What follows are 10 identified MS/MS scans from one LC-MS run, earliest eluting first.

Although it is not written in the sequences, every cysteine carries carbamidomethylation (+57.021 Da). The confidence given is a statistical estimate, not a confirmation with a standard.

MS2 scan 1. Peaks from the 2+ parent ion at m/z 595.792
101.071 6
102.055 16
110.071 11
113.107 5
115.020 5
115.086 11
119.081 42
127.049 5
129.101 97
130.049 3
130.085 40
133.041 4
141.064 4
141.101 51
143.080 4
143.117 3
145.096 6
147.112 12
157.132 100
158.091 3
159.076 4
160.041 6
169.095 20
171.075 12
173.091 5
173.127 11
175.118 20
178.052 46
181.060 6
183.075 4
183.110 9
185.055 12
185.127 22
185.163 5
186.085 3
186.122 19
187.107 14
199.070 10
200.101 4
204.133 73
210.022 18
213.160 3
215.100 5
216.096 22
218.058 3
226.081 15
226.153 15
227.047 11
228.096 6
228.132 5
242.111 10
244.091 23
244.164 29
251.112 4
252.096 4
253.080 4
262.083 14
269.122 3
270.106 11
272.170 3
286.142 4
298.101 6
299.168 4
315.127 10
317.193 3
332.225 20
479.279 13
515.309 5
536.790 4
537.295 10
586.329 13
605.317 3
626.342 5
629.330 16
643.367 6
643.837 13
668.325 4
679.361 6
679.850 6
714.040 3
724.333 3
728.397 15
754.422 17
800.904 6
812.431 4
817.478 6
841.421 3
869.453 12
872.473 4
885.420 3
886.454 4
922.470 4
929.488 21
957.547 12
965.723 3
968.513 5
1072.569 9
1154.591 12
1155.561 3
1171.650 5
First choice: TCGSAAQGTLPK
Estimated confidence: 90%
Ions assigned: 147.112 y1, 244.164 y2, 515.309 y5, 643.367 y6, 872.473 y9, 929.488 y10, 262.083 b2, 129.101 y1-H2O, 130.085 y1-NH3, 226.153 y2-H2O, 626.342 y6-NH3, 101.071 imm. Q, 133.041 imm. C(cam)

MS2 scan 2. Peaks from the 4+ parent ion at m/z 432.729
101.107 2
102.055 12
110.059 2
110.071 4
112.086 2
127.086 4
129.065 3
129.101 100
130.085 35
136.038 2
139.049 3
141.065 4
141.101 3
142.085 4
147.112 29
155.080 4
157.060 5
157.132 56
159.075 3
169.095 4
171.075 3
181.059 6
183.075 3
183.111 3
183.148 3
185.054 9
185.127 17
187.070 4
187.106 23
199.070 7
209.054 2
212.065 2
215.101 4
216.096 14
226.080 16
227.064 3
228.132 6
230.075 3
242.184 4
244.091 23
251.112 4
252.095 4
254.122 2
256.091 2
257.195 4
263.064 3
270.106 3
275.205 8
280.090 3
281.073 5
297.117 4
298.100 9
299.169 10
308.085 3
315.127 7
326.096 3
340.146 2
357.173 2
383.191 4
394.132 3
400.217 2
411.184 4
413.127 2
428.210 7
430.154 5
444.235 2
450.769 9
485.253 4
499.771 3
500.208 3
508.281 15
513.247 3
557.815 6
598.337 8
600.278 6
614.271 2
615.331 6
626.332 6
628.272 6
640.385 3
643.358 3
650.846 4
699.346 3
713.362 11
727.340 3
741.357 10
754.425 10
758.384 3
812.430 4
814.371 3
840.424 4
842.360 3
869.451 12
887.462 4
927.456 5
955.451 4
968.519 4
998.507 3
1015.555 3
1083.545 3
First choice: ALNEADVDNNRGALKK
Estimated confidence: 99%
Ions assigned: 147.112 y1, 275.205 y2, 450.769 y8^2, 1015.555 y9, 508.281 y9^2, 557.815 y10^2, 615.331 y11^2, 650.846 y12^2, 185.127 b2, 299.169 b3, 428.210 b4, 614.271 b6, 129.101 y1-H2O, 130.085 y1-NH3, 257.195 y2-H2O, 499.771 y9-NH3^2, 411.184 b4-NH3, 157.132 a2, 400.217 a4, 297.117 internal NEA-H2O, 315.127 internal NEA, 357.173 internal LNE, 430.154 internal NEAD, 101.107 imm. K, 102.055 imm. E, 112.086 imm. R-NH3

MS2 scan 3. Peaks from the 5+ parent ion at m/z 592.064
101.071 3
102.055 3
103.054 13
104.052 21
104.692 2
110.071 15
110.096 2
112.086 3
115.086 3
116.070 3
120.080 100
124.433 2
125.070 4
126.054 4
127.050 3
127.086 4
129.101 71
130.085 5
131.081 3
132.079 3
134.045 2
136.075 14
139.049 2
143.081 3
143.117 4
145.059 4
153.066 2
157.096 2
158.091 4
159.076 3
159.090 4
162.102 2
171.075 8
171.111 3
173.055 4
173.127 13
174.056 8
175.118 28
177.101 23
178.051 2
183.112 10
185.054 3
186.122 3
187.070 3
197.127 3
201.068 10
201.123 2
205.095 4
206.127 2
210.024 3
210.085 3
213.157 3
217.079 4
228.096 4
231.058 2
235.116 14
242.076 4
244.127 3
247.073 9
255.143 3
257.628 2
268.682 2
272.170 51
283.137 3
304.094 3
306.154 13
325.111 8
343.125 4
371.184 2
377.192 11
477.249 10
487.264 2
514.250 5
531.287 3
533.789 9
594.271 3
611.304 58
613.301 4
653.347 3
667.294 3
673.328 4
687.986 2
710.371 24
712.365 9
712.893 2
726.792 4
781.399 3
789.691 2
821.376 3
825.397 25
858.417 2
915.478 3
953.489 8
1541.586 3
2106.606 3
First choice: MDGSTVGFTDDDGKGEYDIKDVPHAMR
Estimated confidence: 90%
Ions assigned: 175.118 y1, 306.154 y2, 377.192 y3, 514.250 y4, 257.628 y4^2, 611.304 y5, 710.371 y6, 825.397 y7, 953.489 y8, 477.249 y8^2, 533.789 y9^2, 858.417 y15^2, 247.073 b2, 304.094 b3, 158.091 y1-NH3, 594.271 y5-NH3, 127.050 internal GS-H2O, 129.101 internal VG-CO, 145.059 internal GS, 157.096 internal VG, 159.076 internal GE-CO, 173.055 internal DG, 173.127 internal TV-CO, 177.101 internal GF-CO, 183.112 internal TV-H2O, 186.122 internal GK, 187.070 internal GE, 197.127 internal VP, 201.123 internal TV, 205.095 internal GF, 217.079 internal TD, 231.058 internal DD, 235.116 internal PH, 244.127 internal KD, 102.055 imm. E, 104.052 imm. M, 110.071 imm. H, 112.086 imm. R-NH3, 120.080 imm. F, 136.075 imm. Y

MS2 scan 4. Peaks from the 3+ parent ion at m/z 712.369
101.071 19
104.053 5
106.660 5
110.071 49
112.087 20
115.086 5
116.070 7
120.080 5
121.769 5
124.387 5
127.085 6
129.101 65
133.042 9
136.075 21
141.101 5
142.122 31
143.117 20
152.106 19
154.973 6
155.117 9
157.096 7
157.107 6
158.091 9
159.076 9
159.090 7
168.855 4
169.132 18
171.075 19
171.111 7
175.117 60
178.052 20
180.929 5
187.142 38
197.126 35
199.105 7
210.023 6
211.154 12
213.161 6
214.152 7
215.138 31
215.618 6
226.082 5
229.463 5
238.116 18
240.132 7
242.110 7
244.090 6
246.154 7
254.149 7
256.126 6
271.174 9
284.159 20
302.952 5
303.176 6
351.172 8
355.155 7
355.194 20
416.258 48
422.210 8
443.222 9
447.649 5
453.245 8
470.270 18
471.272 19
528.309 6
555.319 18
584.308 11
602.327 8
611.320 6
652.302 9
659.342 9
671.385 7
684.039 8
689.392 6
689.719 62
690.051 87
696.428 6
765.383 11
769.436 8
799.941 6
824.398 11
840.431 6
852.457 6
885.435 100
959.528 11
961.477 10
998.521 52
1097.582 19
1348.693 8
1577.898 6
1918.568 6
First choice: LTSALTEAGGHVLPEQDGALR
Estimated confidence: 90%
Ions assigned: 175.117 y1, 416.258 y4, 659.342 y6, 885.435 y8, 443.222 y8^2, 998.521 y9, 1097.582 y10, 1348.693 y13, 215.138 b2, 157.107 y1-H2O, 158.091 y1-NH3, 271.174 y2-NH3, 197.126 b2-H2O, 284.159 b3-H2O, 355.194 b4-H2O, 187.142 a2, 244.090 internal DGA, 351.172 internal GGHV, 355.155 internal PEQ, 101.071 imm. Q, 110.071 imm. H, 112.087 imm. R-NH3

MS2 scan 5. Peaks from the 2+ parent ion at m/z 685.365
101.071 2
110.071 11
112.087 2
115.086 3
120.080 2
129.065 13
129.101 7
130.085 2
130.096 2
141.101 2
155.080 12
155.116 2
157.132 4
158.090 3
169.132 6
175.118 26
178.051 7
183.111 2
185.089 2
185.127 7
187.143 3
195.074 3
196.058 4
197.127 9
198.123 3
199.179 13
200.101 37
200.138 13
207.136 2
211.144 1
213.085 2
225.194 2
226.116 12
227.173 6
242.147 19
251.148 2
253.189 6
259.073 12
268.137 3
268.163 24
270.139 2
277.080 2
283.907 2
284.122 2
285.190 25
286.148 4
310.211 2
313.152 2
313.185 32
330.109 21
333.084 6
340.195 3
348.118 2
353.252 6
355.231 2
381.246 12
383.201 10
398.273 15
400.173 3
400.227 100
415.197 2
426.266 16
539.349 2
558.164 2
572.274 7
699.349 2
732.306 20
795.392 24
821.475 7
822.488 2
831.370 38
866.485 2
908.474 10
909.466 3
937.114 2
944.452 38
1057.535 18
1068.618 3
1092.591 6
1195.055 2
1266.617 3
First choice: AGALLIVCGDPQR
Estimated confidence: 99%
Ions assigned: 175.118 y1, 400.227 y3, 572.274 y5, 732.306 y6, 831.370 y7, 944.452 y8, 1057.535 y9, 129.065 b2, 200.101 b3, 313.185 b4, 426.266 b5, 539.349 b6, 158.090 y1-NH3, 286.148 y2-NH3, 383.201 y3-NH3, 101.071 a2, 285.190 a4, 398.273 a5, 157.132 internal AL-CO, 185.089 internal DP-CO, 185.127 internal AL, 198.123 internal PQ-CO, 199.179 internal LL-CO, 213.085 internal DP, 226.116 internal PQ, 227.173 internal LL, 242.147 internal GAL, 333.084 internal CGD, 355.231 internal GALL, 112.087 imm. R-NH3
Probably co-isolated: EM(+15.99)ALLPYTSTAR [z=2] - 348.118 b3, 795.392 y7, 908.474 y8, 1092.591 y10

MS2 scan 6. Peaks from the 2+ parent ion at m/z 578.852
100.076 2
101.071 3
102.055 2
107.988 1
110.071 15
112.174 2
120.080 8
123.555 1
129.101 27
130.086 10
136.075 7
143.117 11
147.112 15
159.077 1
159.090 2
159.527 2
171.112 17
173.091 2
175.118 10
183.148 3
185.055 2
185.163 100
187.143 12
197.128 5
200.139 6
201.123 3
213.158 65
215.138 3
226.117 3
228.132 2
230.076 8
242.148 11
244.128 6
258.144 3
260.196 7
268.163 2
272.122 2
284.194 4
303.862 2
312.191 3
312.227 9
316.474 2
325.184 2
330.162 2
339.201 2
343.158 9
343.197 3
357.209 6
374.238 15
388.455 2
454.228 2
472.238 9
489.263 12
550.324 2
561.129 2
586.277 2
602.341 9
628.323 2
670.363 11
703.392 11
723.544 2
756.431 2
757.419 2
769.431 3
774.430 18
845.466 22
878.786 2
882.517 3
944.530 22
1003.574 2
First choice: VIVAATLDNLK
Estimated confidence: 90%
Ions assigned: 147.112 y1, 260.196 y2, 374.238 y3, 489.263 y4, 602.341 y5, 703.392 y6, 774.430 y7, 845.466 y8, 944.530 y9, 213.158 b2, 312.227 b3, 129.101 y1-H2O, 130.086 y1-NH3, 357.209 y3-NH3, 472.238 y4-NH3, 343.197 y6-H2O^2, 185.163 a2, 143.117 internal VA-CO, 171.112 internal VA, 173.091 internal AT, 187.143 internal TL-CO, 197.128 internal TL-H2O, 200.139 internal NL-CO, 215.138 internal TL, 226.117 internal AAT-H2O, 228.132 internal NL, 230.076 internal DN, 242.148 internal VAA, 244.128 internal AAT, 284.194 internal IVA, 330.162 internal TLD, 343.158 internal LDN

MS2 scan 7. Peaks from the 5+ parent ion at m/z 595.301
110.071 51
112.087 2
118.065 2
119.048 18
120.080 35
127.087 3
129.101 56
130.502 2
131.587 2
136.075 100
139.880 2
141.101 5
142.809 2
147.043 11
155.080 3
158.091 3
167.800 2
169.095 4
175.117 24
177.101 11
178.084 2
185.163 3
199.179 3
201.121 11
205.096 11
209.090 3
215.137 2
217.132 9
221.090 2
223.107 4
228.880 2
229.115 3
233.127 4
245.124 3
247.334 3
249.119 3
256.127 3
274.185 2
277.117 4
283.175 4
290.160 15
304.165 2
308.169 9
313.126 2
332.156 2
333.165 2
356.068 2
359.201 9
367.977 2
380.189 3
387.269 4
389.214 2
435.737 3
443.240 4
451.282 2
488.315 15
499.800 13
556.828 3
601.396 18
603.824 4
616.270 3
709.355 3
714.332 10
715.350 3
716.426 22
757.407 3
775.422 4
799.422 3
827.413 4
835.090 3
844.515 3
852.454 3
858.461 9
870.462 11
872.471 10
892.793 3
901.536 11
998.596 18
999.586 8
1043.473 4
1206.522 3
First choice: YGLHPFSSGPYKFESYNPGKDLTLVR
Estimated confidence: 90%
Ions assigned: 175.117 y1, 274.185 y2, 387.269 y3, 488.315 y4, 601.396 y5, 716.426 y6, 844.515 y7, 901.536 y8, 998.596 y9, 499.800 y9^2, 556.828 y10^2, 221.090 b2, 715.350 b6, 1043.473 b10, 158.091 y1-NH3, 127.087 internal GP-CO, 155.080 internal GP, 201.121 internal DL-CO, 215.137 internal LT, 217.132 internal PF-CO, 229.115 internal DL, 245.124 internal PF, 249.119 internal FE-CO, 277.117 internal FE, 283.175 internal PGK, 308.169 internal GLH, 332.156 internal PFS, 389.214 internal PYK, 110.071 imm. H, 112.087 imm. R-NH3, 120.080 imm. F, 136.075 imm. Y

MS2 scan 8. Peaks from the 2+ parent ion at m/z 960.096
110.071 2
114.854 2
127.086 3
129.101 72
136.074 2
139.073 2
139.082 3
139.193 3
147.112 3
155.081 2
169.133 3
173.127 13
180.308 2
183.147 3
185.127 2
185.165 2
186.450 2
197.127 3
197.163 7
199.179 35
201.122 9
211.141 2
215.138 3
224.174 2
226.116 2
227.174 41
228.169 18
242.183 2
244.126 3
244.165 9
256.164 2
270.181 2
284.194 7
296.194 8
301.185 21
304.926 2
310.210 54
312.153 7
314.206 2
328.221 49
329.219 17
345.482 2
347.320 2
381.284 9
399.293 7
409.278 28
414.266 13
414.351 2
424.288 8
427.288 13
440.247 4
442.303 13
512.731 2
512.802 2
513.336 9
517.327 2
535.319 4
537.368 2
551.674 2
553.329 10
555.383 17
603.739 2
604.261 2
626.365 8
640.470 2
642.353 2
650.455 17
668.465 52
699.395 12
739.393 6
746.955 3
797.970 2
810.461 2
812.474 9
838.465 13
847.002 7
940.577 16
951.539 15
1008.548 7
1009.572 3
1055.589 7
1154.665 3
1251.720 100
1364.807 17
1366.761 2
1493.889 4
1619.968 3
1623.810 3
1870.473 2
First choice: IITVKIPVDKIGEVIGPK
Estimated confidence: 99%
Ions assigned: 147.112 y1, 244.165 y2, 301.185 y3, 414.266 y4, 513.336 y5, 699.395 y7, 812.474 y8, 940.577 y9, 1055.589 y10, 1154.665 y11, 1251.720 y12, 626.365 y12^2, 1364.807 y13, 746.955 y14^2, 847.002 y16^2, 227.174 b2, 328.221 b3, 427.288 b4, 555.383 b5, 668.465 b6, 129.101 y1-H2O, 310.210 b3-H2O, 409.278 b4-H2O, 537.368 b5-H2O, 650.455 b6-H2O, 199.179 a2, 399.293 a4, 640.470 a6, 127.086 internal GP-CO, 155.081 internal GP, 169.133 internal PV-CO, 173.127 internal TV-CO, 183.147 internal IP-CO, 197.127 internal PV, 201.122 internal TV, 211.141 internal IP, 215.138 internal IT, 228.169 internal VK, 242.183 internal KI, 244.126 internal DK, 270.181 internal VIG, 296.194 internal ITV-H2O, 312.153 internal PVD, 314.206 internal ITV, 440.247 internal PVDK, 553.329 internal PVDKI

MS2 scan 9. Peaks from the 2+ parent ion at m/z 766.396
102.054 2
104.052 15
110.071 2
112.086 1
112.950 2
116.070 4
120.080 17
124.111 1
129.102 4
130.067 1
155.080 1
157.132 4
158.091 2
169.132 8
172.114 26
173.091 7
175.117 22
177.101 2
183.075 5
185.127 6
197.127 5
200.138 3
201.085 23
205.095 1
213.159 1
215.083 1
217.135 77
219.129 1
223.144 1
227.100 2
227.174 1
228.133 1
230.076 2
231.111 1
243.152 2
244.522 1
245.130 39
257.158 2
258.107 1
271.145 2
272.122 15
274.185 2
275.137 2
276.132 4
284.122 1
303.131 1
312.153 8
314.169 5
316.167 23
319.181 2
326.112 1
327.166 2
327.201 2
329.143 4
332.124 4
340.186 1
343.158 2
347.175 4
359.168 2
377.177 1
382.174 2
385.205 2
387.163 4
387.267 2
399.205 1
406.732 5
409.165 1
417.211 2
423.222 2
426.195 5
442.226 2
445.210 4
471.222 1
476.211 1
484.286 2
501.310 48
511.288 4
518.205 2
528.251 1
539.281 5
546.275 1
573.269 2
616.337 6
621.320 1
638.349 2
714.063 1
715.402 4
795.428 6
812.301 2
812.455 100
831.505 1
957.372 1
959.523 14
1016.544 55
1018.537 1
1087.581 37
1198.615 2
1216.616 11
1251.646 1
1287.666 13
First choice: MLAEAGFPVDNLVR
Estimated confidence: 99%
Ions assigned: 175.117 y1, 274.185 y2, 387.267 y3, 501.310 y4, 616.337 y5, 715.402 y6, 812.455 y7, 406.732 y7^2, 959.523 y8, 1016.544 y9, 1087.581 y10, 1216.616 y11, 1287.666 y12, 245.130 b2, 316.167 b3, 445.210 b4, 573.269 b6, 158.091 y1-NH3, 257.158 y2-NH3, 484.286 y4-NH3, 795.428 y7-NH3, 1198.615 y11-H2O, 217.135 a2, 417.211 a4, 157.132 internal LA-CO, 169.132 internal PV-CO, 173.091 internal AE-CO, 177.101 internal GF-CO, 183.075 internal AE-H2O, 185.127 internal LA, 197.127 internal PV, 200.138 internal NL-CO, 201.085 internal AE, 205.095 internal GF, 213.159 internal LV, 228.133 internal NL, 230.076 internal DN, 258.107 internal EAG, 272.122 internal AEA, 276.132 internal AGF, 312.153 internal PVD, 314.169 internal LAE, 327.201 internal NLV, 329.143 internal VDN, 343.158 internal DNL, 385.205 internal LAEA, 426.195 internal PVDN, 442.226 internal VDNL, 539.281 internal PVDNL, 638.349 internal PVDNLV, 102.054 imm. E, 104.052 imm. M, 112.086 imm. R-NH3, 120.080 imm. F

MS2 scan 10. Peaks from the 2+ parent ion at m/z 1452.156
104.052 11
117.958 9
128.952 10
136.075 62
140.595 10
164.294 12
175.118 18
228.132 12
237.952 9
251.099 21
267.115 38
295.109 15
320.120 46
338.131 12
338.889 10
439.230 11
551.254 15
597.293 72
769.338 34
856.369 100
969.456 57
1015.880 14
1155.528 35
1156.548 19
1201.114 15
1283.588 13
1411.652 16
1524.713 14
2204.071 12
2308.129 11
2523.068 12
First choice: MYSSYITDGPTYLQQWLSGDGTTYR
Estimated confidence: 90%
Ions assigned: 175.118 y1, 439.230 y3, 597.293 y5, 769.338 y7, 856.369 y8, 969.456 y9, 1155.528 y10, 1283.588 y11, 1411.652 y12, 1524.713 y13, 295.109 b2, 267.115 a2, 251.099 internal YS, 320.120 internal YSS-H2O, 338.131 internal YSS, 104.052 imm. M, 136.075 imm. Y

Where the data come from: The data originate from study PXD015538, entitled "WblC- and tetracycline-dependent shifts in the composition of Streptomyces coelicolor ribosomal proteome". Species: Streptomyces coelicolor A3(2). The study tests whether the antibiotic-responsive transcription factor WblC (WhiB7) changes the protein composition of ribosomes during tetracycline stress in Streptomyces coelicolor. 70S ribosome fractions from untreated wild type, tetracycline-treated wild type and tetracycline-treated ΔwblC cells were compared by label-free quantitative proteomics. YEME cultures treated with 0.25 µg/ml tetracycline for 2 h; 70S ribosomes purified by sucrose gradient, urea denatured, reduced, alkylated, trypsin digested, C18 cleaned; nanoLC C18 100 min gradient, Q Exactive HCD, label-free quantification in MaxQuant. Protein cleavage by trypsin. Acquisition details: instrument Q Exactive, fragmentation HCD.